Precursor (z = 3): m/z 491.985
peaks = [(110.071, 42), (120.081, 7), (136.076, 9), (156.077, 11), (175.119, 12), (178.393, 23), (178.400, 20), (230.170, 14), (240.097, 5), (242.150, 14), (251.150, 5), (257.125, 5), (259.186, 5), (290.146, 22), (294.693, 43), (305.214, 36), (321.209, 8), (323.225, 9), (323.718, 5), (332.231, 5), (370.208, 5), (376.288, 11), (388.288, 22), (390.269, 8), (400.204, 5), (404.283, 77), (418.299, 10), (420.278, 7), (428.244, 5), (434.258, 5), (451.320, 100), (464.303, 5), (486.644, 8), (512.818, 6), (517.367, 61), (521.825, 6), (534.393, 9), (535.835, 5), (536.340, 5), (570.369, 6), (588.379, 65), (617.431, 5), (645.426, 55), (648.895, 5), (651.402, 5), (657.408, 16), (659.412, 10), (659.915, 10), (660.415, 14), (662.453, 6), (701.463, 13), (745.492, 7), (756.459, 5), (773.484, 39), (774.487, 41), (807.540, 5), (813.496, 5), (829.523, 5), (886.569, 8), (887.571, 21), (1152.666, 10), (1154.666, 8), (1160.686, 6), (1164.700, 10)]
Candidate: (tmtpro)-VLQQLHK(tmtpro)
Est. probability: 0.99
Chemical formula: C55[13C]14H118N14[15N]4O16 | Theoretical neutral mass: 1472.9324 Da | Share of listed intensity explained: 59% | Cleavages seen: 6 of 6 | From protein: Phosphoribosylglycinamide formyltransferase (ADE8, P04161) | Residues: 208-214 | Neutral mass: 1472.933 Da | Order not shown by the fragments: none
Labelled peaks: imm. H 110.071; internal LQ 242.150; internal LH 251.150; internal QQ 257.125; y2++ 294.693; whole tag 305.214; internal LQQ 370.208; a1 376.288; b1 404.283; y1 451.320; b2 517.367; y6++ 535.835; y6++ 13C 536.340; y2-H2O 570.369; y2 588.379; a3 617.431; b3 645.426; y3 701.463; a4 745.492; b4-NH3 756.459; b4 773.484; y4 829.523; b5 886.569

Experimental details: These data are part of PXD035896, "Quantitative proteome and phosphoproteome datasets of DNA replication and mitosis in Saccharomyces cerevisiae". The specimen is from Saccharomyces cerevisiae. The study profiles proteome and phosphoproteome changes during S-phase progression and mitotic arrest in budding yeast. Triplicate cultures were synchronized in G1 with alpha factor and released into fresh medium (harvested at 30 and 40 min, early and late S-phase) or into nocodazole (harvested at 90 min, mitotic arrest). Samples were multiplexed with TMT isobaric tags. Sample conditions: strain: W303; material: cells; genotype: wild type; medium: YEPD (yeast extract, peptone, glucose); method: TMT isobaric labelling. Digestion protease: trypsin. Precursors were fragmented using HCD.